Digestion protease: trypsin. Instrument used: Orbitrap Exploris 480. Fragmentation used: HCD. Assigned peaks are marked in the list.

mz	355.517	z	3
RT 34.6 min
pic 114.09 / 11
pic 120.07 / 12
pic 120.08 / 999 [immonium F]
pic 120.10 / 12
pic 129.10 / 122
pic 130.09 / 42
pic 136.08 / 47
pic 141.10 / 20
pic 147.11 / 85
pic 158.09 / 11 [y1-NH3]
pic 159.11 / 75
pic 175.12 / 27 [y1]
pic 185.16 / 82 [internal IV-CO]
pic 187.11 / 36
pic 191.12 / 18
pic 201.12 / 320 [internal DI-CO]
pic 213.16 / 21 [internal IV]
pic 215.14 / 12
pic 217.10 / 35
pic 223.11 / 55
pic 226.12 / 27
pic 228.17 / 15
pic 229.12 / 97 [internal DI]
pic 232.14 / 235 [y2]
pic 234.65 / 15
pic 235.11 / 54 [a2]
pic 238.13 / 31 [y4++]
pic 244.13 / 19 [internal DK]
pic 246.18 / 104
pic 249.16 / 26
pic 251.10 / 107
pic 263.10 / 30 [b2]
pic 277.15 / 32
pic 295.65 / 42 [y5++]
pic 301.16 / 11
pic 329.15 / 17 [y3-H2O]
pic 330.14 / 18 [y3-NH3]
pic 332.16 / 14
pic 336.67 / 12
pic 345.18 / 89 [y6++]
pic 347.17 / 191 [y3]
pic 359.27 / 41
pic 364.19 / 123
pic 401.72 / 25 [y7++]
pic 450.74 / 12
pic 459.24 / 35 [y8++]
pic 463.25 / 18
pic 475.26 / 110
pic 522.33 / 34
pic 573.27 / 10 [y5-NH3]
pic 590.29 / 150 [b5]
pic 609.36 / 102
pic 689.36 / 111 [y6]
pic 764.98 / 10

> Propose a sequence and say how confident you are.
FDIVDKN(+0.98)GR - 99%

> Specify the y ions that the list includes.
y1, y2, y3, y4, y5, y6, y7 and y8.

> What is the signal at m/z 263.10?
m/z: 263.10 | Ion: b2 | Description: the first 2 residues (FD), charge 1+